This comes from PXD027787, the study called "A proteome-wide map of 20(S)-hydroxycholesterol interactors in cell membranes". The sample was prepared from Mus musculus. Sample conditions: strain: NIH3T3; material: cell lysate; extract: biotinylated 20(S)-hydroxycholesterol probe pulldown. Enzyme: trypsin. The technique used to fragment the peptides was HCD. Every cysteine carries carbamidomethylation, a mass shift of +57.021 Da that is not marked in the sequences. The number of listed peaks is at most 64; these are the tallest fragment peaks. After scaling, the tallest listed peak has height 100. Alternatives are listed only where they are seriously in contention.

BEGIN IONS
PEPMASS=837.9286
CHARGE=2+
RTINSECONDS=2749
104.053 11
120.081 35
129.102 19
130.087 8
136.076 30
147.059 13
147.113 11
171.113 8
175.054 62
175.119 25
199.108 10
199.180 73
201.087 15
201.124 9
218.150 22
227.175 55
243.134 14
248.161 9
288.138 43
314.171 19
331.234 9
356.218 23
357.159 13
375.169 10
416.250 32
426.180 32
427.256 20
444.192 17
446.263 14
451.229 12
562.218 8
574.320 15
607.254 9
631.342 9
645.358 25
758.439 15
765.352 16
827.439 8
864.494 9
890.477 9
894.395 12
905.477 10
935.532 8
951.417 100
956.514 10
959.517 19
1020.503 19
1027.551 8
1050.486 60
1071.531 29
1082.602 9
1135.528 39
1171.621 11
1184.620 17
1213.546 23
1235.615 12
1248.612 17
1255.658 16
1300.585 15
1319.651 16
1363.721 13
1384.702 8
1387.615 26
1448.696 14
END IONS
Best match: LLEALDDM(+15.99)LAQDIAK
Est. probability: 90%
Formula: C72H123N17O26S | Backbone bonds with an ion: 13 of 14 | Source protein: EH domain-containing protein 2 (Ehd2, Q8BH64) | Taxon: Mus musculus | Order not shown by the fragments: none
Peaks accounted for: 199.180 (a_2), 227.175 (b_2), 1135.528 (y_10), 1071.531 (y_10-CH4SO), 645.358 (y_6), 356.218 (b_3), 218.150 (y_2), 427.256 (b_4), 314.171 (int. LEA), 1020.503 (y_9), 129.102 (y_1-H2O), 1248.612 (y_11), 1184.620 (y_11-CH4SO), 1319.651 (y_12), 1255.658 (y_12-CH4SO), 574.320 (y_5), 758.439 (y_7), 446.263 (y_4), 1448.696 (y_13), 104.053 (M immonium), 147.113 (y_1), 905.477 (y_8), 331.234 (y_3), 201.124 (y_2-NH3), 1384.702 (y_13-CH4SO), 130.087 (y_1-NH3)